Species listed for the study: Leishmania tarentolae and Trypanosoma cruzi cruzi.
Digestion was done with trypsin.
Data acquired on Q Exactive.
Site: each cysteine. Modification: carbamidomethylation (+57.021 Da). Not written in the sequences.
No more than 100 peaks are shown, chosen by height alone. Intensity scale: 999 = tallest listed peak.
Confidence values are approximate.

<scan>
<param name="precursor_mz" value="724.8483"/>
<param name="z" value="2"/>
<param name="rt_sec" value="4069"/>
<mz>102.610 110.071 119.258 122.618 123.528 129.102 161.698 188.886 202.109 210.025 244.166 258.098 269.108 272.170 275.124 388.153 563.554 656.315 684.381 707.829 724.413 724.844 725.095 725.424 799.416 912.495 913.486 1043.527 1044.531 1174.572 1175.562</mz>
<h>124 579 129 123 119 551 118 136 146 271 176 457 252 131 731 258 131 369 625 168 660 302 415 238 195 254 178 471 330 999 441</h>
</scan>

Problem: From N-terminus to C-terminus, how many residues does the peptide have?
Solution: The peptide is 12 residues long.

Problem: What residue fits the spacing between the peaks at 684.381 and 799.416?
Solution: A residue mass of 115.027, that of aspartate (D), matches the observed gap of 115.035.

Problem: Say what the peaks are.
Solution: Imm-H (110.07) | HM internal (269.11) | y2 (272.17) | b2 (275.12) | b3-H2O (388.15) | y11++ (656.32) | y6 (684.38) | precursor++ (724.84) | y7 (799.42) | y8 (912.50) | y9 (1043.53) | y9 isotope (1044.53) | y10 (1174.57)

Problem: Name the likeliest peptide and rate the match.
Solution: HHMMLDGQINPR
Estimated confidence: 0.99

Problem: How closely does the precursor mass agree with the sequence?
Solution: The mass error is +0.5 ppm, as the calculated m/z is 724.8479.

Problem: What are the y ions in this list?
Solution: y2, y6, y7, y8, y9, y10 and y11.